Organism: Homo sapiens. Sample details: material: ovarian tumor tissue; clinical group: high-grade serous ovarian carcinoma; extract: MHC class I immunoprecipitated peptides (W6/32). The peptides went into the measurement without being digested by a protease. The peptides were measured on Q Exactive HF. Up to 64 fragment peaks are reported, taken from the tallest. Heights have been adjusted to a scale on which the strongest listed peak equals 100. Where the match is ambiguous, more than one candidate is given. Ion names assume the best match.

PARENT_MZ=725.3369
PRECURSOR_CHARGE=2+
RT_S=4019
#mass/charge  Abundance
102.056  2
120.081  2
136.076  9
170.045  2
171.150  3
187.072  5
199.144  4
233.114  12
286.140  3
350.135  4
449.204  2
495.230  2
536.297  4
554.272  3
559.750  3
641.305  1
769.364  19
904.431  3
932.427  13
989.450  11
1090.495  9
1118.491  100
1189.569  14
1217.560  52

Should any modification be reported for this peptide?
Nope.

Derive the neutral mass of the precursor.
Using (m/z − 1.00728) × 2, the mass is 1448.659 Da.

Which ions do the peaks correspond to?
233.114 y2
554.272 b4
641.305 b5
769.364 b6
932.427 b7
989.450 b8
495.230 b8²⁺
1118.491 b9
559.750 b9²⁺
1217.560 b10
904.431 a7
1090.495 a9
1189.569 a10
171.150 int VV-CO
187.072 int GE
199.144 int VV
286.140 int GEV
350.135 int YGE
449.204 int YGEV
102.056 imm E
120.081 imm F
136.076 imm Y

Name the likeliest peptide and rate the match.
RSYFSQYGEVVD 99%

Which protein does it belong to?
DAZ-associated protein 1 (DAZAP1, Q96EP5), residues 27 to 38.

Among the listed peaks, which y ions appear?
y2.

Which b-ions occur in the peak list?
b4, b5, b6, b7, b8, b9 and b10.

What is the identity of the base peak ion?
Ion b9 is the peak at m/z 1118.491: the first 9 residues (RSYFSQYGE), charge 1+.